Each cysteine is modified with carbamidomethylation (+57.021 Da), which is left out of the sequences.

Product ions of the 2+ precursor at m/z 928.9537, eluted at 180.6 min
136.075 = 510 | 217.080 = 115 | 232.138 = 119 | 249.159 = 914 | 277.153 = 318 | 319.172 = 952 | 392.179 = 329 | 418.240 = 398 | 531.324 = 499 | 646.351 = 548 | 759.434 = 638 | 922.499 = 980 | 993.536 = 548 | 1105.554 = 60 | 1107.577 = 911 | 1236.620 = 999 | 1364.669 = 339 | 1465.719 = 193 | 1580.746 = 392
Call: LYDTQENAYLDLVSGR (99%)
Formula: C81H125N21O29; Calculated mass: 1855.8952 Da; Explained intensity: 99%; Backbone bonds with an ion: 13 of 15; Residues whose order the peaks leave open: L1-Y2, G15-R16
Assignments: 232.138 = y2, 319.172 = y3, 418.240 = y4, 531.324 = y5, 646.351 = y6, 759.434 = y7, 922.499 = y8, 993.536 = y9, 1107.577 = y10, 1236.620 = y11, 1364.669 = y12, 1465.719 = y13, 1580.746 = y14, 277.153 = b2, 392.179 = b3, 249.159 = a2, 217.080 = int(DT), 136.075 = Imm-Y

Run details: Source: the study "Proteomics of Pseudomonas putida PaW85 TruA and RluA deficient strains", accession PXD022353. The sample under study is from Pseudomonas putida KT2440. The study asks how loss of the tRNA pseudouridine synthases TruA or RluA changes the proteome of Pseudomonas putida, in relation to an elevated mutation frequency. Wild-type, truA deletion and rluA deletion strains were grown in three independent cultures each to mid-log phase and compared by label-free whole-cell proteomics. Sample details: strain: PaW85 (KT2440 isogenic); material: whole cells; genotype: rluA deletion; medium: M9 glucose + casamino acids; time: mid-log phase. Digestion protease: trypsin. Mass spectrometer used: LTQ Orbitrap XL.